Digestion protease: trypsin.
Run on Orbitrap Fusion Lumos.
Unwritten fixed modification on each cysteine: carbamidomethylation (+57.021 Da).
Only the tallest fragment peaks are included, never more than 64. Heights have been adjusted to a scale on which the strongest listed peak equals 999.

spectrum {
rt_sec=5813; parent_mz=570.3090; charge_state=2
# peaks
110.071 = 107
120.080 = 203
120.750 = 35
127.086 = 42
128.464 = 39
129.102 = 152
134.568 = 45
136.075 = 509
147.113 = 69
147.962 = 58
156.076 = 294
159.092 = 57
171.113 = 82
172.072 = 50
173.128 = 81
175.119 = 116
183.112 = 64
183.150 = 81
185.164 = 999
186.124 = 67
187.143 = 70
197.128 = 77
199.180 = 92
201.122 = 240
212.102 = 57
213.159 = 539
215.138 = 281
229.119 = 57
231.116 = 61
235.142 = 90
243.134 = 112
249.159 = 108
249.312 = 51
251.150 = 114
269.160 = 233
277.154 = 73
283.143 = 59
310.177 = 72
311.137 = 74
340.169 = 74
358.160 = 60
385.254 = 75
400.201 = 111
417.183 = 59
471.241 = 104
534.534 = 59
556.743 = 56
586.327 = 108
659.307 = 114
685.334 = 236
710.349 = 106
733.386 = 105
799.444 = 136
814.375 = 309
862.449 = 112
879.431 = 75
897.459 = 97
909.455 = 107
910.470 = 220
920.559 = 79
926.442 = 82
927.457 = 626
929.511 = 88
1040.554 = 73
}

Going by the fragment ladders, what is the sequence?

The precursor sits at m/z 570.3090 with charge 2+, so the neutral mass is 1138.603 Da.

y series, C-terminal end first, starting from the mass of water plus a proton (19.018):
y1 156.076: +137.058 = H
y2 269.160: +113.084 = L/I
y3 400.201: +131.041 = M
y4 471.241: +71.040 = A
y6 685.334: +214.093 = possibly D + V
y7 814.375: +129.041 = E
y8 927.457: +113.082 = L/I
y9 1040.554: +113.097 = L/I
Mass difference, last y ion to MH+: 99.06 = V

So far the sequence reads VLLE(214.093 Da)AMLH, with masses in place of the unread parts. Each L may be isoleucine.

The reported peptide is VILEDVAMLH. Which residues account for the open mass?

214.093 = DV (calculated 214.095)
Its calculated mass is 1138.606 Da, and the precursor gives 1138.603.

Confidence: near certain, 99%
Explained peaks:
110.07: Imm-H
156.08: y1
171.11: VA internal
185.16: a2
213.16: b2
215.14: LE-CO internal
243.13: LE internal
251.15: y2-H2O
269.16: y2
358.16: LED internal
400.20: y3
471.24: y4
685.33: y6
814.38: y7
909.46: y8-H2O
927.46: y8
1040.55: y9